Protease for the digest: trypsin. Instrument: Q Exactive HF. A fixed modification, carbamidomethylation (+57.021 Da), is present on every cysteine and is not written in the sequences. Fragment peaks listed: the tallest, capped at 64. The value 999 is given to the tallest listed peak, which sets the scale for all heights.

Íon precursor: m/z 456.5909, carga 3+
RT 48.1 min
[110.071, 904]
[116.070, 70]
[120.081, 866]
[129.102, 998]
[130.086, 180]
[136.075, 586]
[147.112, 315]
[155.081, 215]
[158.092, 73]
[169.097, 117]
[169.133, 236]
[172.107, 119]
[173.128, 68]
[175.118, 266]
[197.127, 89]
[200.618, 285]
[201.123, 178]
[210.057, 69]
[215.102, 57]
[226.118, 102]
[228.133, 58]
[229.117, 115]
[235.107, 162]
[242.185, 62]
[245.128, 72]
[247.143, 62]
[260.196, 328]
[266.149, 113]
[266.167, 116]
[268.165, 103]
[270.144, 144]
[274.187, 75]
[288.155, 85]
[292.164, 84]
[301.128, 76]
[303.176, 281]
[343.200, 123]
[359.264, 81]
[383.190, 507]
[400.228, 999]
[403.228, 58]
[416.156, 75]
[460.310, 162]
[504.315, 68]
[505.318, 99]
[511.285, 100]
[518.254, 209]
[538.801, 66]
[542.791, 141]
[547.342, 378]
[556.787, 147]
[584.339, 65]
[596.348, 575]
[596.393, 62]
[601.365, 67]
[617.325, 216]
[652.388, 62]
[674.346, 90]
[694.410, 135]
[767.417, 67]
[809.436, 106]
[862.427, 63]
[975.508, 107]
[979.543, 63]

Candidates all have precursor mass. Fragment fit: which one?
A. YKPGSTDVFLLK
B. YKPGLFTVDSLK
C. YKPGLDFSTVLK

YKPGLDFSTVLK, listed as C. Match counts for b and y ions: 5 for A, 6 for B and 11 for C.

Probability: 99%
Interpreted peaks:
120.081 → imm. F
129.102 → y1-H2O
130.086 → y1-NH3
136.075 → imm. Y
147.112 → y1
242.185 → y2-H2O
260.196 → y2
268.165 → internal PGL
270.144 → internal STV-H2O
288.155 → internal STV
292.164 → b2
359.264 → y3
383.190 → internal PGLD
460.310 → y4
538.801 → y10++
547.342 → y5
674.346 → b6
694.410 → y6
809.436 → y7
979.543 → y9